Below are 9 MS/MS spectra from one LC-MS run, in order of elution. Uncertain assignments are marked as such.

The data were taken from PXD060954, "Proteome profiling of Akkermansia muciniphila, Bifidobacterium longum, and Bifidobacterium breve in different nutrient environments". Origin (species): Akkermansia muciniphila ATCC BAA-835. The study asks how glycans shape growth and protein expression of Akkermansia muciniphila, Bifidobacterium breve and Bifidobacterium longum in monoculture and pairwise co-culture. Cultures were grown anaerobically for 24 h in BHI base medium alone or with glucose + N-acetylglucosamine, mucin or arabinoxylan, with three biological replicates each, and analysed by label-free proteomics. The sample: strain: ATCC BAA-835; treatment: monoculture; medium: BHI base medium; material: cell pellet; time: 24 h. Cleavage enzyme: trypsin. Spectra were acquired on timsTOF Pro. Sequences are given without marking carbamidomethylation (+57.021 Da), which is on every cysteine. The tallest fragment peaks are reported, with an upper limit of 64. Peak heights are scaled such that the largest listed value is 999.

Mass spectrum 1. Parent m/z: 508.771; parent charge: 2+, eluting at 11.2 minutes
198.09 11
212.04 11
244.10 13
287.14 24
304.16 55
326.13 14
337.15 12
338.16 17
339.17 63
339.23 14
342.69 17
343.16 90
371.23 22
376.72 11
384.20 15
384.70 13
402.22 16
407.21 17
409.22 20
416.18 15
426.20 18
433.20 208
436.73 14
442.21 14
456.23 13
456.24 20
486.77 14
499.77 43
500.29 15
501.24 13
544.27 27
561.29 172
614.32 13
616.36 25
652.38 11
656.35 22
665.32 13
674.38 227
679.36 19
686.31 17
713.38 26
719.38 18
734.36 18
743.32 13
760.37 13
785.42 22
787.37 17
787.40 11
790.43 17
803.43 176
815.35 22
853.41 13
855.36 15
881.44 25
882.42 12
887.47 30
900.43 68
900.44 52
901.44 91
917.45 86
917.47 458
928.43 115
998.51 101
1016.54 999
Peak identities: 304.16 = y2; 433.20 = y3; 561.29 = y4; 674.38 = y5; 803.43 = y6; 402.22 = y6^2; 917.47 = y7; 343.16 = b3; 456.24 = b4; 713.38 = b6; 416.18 = y3-NH3; 544.27 = y4-NH3; 785.42 = y6-H2O; 900.44 = y7-NH3; 326.13 = b3-NH3; 499.77 = precursor-H2O^2; 1016.54 = precursor; 371.23 = internal ELK
Possible peptides:
  VNELKEER | 99%
Elemental formula: C42H73N13O16
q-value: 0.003
From protein: Malate dehydrogenase (mdh, B2UKY5)
Species: Akkermansia muciniphila
Specificity: one end was not made by the enzyme
Residues whose order the peaks leave open: E7-R8

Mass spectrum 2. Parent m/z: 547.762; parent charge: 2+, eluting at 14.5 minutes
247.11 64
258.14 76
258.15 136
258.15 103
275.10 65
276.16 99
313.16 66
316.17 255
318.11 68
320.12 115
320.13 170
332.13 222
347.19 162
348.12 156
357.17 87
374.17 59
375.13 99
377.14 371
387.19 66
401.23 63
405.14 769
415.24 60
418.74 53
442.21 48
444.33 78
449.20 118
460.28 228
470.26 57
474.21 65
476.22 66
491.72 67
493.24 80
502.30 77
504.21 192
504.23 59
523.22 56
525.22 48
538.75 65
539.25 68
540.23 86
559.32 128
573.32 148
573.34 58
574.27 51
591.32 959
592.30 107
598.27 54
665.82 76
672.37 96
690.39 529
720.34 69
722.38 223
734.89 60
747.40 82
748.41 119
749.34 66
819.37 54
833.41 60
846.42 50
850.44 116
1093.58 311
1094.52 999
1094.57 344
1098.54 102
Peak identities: 276.16 = y2; 347.19 = y3; 460.28 = y4; 591.32 = y5; 690.39 = y6; 747.40 = y7; 348.12 = b3; 405.14 = b4; 504.21 = b5; 819.37 = b8; 258.15 = y2-H2O; 573.32 = y5-H2O; 672.37 = y6-H2O; 320.13 = a3; 377.14 = a4; 538.75 = precursor-H2O^2; 539.25 = precursor-NH3^2; 1094.52 = precursor; 316.17 = internal MLA; 415.24 = internal VMLA
Possible peptides:
  S(-18.01)DYGVMLAEK | 50%
  SD(-18.01)YGVMLAEK | 40%
Positional isomers that this scan does not fully resolve.
From protein: Small ribosomal subunit protein uS4 (rpsD, B2UNG3)
Species: Akkermansia muciniphila

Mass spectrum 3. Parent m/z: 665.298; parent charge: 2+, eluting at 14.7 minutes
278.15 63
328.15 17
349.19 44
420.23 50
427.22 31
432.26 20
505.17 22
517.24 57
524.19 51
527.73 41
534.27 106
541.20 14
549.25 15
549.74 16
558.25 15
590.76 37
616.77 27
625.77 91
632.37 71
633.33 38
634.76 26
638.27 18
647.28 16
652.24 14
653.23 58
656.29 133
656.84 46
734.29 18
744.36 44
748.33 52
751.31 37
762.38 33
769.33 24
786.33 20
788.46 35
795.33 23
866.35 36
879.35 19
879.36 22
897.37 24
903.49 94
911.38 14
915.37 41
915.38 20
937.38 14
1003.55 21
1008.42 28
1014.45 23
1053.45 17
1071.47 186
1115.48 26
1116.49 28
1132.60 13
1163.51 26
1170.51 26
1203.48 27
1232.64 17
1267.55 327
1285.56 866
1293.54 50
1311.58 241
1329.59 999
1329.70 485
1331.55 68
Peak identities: 278.15 = y2; 349.19 = y3; 420.23 = y4; 534.27 = y5; 633.33 = y6; 762.38 = y7; 915.38 = y8; 1014.45 = y9; 1115.48 = y10; 558.25 = y10^2; 517.24 = y5-NH3; 744.36 = y7-H2O; 897.37 = y8-H2O; 549.25 = y10-H2O^2; 549.74 = y10-NH3^2; 656.29 = precursor-H2O^2; 1329.59 = precursor; 1116.49 = y10 13C
Possible peptides:
  DVTVEEVNAAMK, carrying an aluminium ion in place of three protons (+23.958 Da) at an undetermined site | 40%
  none of these | 60%

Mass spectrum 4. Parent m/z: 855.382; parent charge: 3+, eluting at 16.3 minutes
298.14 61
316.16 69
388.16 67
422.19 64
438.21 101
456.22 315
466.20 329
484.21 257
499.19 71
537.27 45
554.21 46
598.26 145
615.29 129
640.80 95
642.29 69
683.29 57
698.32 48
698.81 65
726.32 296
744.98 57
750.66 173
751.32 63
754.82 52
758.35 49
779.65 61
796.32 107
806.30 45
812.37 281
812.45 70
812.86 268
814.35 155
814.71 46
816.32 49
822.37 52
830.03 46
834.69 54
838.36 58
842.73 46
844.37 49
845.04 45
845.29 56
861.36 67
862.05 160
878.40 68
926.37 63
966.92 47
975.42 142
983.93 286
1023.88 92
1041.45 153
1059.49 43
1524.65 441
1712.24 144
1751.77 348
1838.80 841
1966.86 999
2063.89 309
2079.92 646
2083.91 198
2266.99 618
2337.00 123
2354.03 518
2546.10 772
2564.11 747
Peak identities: 422.19 = y3; 640.80 = y10^2; 698.32 = y11^2; 1524.65 = y12; 812.37 = y13^2; 1751.77 = y14; 1838.80 = y15; 1966.86 = y16; 983.93 = y16^2; 2266.99 = y18; 2354.03 = y19; 298.14 = b3; 484.21 = b4; 598.26 = b5; 726.32 = b6; 975.42 = y16-NH3^2; 2063.89 = y17-NH3; 2337.00 = y19-NH3; 466.20 = b4-H2O; 796.32 = b7-NH3; 456.22 = a4; 2564.11 = precursor; 388.16 = internal SWN
Possible peptides:
  (-18.01)-EVSWNQSQVEDCSHYVVLCSR | 70%
  none of these | 30%

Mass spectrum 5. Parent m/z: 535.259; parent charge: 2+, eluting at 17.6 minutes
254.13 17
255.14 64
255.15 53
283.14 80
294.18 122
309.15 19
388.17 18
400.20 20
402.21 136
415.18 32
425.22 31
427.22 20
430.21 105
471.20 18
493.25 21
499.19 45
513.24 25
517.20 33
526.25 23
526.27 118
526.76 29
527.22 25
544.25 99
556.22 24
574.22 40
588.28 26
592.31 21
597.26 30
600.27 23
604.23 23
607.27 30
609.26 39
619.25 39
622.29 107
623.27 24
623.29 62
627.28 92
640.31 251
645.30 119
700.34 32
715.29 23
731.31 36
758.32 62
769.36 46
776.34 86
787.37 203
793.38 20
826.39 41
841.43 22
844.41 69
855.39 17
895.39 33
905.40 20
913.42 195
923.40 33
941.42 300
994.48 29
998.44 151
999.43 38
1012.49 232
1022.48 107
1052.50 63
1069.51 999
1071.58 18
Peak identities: 294.18 = y2; 425.22 = y3; 526.27 = y4; 640.31 = y5; 787.37 = y6; 844.41 = y7; 913.42 = y8; 1012.49 = y9; 283.14 = b4; 430.21 = b5; 544.25 = b6; 645.30 = b7; 776.34 = b8; 923.40 = b9; 622.29 = y5-H2O; 623.29 = y5-NH3; 769.36 = y6-H2O; 826.39 = y7-H2O; 994.48 = y9-H2O; 527.22 = b6-NH3; 627.28 = b7-H2O; 758.32 = b8-H2O; 905.40 = b9-H2O; 402.21 = a5; 526.25 = precursor-H2O^2; 526.76 = precursor-NH3^2; 1069.51 = precursor
Possible peptides:
  GVS(-18.01)GFNTMFK | 85%
  none of these | 15%
Elemental formula: C49H72N12O13S
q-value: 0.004
From protein: Enoyl-[acyl-carrier-protein] reductase [NADH] (Amuc_1642, B2UM18)
Species: Akkermansia muciniphila
Residues whose order the peaks leave open: none

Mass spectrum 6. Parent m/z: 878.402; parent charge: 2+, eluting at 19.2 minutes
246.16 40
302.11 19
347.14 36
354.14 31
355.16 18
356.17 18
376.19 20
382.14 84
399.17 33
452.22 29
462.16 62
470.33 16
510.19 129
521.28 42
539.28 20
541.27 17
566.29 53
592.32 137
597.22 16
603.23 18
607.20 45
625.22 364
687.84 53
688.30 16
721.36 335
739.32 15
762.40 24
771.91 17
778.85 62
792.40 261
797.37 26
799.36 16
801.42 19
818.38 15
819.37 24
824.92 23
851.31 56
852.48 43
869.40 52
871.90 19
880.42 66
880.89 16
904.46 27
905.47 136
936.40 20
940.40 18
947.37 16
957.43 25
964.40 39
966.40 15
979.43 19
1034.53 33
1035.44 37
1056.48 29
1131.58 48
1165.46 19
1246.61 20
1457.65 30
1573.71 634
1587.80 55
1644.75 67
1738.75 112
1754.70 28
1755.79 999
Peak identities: 246.16 = y2; 521.28 = y4; 592.32 = y5; 721.36 = y6; 792.40 = y7; 905.47 = y8; 1034.53 = y9; 1131.58 = y10; 566.29 = y10^2; 1246.61 = y11; 687.84 = y12^2; 382.14 = b2; 510.19 = b3; 625.22 = b4; 851.31 = b6; 964.40 = b7; 1035.44 = b8; 607.20 = b4-H2O; 947.37 = b7-NH3; 354.14 = a2; 936.40 = a7; 869.40 = precursor-H2O^2; 1755.79 = precursor; 462.16 = internal W(+31.99)QD
Possible peptides:
  YW(+31.99)QDPELAEAFQAR | 90%
Elemental formula: C79H110N20O26
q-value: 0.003
From protein: Alpha-glucan phosphorylase (Amuc_0235, B2UMC9)
Species: Akkermansia muciniphila
Residues whose order the peaks leave open: Y1-W2, F11-Q12, A13-R14

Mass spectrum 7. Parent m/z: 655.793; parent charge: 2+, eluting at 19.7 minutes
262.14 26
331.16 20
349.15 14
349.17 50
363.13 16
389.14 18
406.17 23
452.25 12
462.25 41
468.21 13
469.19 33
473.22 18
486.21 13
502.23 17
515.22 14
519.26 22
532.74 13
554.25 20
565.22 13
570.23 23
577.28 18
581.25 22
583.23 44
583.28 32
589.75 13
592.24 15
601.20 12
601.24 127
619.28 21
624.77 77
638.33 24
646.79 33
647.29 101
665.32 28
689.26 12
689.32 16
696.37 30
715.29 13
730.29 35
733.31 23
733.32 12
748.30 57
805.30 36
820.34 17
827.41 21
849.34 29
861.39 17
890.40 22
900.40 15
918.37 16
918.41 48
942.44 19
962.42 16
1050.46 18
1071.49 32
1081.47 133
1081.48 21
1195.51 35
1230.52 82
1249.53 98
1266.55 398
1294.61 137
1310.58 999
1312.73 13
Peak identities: 262.14 = y2; 349.17 = y3; 462.25 = y4; 601.24 = y5; 748.30 = y6; 861.39 = y7; 349.15 = b3; 849.34 = b7; 962.42 = b8; 331.16 = y3-H2O; 583.23 = y5-H2O; 730.29 = y6-H2O; 554.25 = y9-H2O^2; 646.79 = precursor-H2O^2; 1310.58 = precursor
Possible peptides:
  ANYTLFDLSDK, carrying an aluminium ion in place of three protons (+23.958 Da) at an undetermined site | 90%
From protein: Glutamate decarboxylase (Amuc_0372, B2UN99)
Species: Akkermansia muciniphila

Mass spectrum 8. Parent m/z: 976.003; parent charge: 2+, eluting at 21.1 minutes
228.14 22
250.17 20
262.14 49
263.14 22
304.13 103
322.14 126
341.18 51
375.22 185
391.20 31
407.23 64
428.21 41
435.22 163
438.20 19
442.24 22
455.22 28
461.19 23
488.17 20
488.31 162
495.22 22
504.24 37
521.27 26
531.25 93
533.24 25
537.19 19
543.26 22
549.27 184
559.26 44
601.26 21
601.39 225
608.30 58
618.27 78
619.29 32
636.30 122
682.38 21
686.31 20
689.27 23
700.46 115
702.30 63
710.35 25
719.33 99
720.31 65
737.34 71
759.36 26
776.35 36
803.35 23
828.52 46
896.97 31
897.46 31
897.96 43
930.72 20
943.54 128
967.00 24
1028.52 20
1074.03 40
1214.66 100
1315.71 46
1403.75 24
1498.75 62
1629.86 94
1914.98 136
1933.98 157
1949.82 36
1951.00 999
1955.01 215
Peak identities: 262.14 = y2; 375.22 = y3; 488.31 = y4; 601.39 = y5; 700.46 = y6; 828.52 = y8; 943.54 = y9; 1214.66 = y12; 1315.71 = y13; 1629.86 = y16; 896.97 = y17^2; 322.14 = b3; 435.22 = b4; 549.27 = b5; 636.30 = b6; 737.34 = b7; 1498.75 = y15-H2O; 304.13 = b3-H2O; 531.25 = b5-H2O; 719.33 = b7-H2O; 720.31 = b7-NH3; 776.35 = b8-H2O; 407.23 = a4; 521.27 = a5; 967.00 = precursor-H2O^2; 1951.00 = precursor
Possible peptides:
  GTYLNSTGDVDGAVLILDK | 99%
Elemental formula: C85H139N21O31
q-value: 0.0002
From protein: Thioredoxin domain (Amuc_0147, B2ULU7)
Species: Akkermansia muciniphila
Specificity: one end was not made by the enzyme
Residues whose order the peaks leave open: G1-T2, G8-V10, G12-A13, D18-K19

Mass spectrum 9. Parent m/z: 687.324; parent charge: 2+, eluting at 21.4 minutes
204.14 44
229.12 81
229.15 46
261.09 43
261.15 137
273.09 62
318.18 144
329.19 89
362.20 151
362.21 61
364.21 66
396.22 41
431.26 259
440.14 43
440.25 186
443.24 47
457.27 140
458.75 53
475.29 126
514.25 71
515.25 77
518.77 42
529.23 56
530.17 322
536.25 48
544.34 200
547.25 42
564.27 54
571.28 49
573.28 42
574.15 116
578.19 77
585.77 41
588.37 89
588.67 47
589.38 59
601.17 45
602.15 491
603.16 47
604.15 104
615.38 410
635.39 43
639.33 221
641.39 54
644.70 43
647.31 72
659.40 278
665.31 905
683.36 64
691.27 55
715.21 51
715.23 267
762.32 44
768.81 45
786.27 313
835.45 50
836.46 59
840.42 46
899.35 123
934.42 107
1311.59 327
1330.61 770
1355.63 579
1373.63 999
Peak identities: 261.15 = y3; 362.20 = y4; 475.29 = y5; 588.37 = y6; 659.40 = y7; 602.15 = b5; 715.23 = b6; 786.27 = b7; 899.35 = b8; 457.27 = y5-H2O; 641.39 = y7-H2O; 574.15 = a5; 1373.63 = precursor
Possible peptides:
  AMMEDIAILTGGK + an aluminium ion in place of three protons (+23.958 Da) (site open) | 90%
From protein: Chaperonin GroEL (groEL, B2UKV8)
Species: Akkermansia muciniphila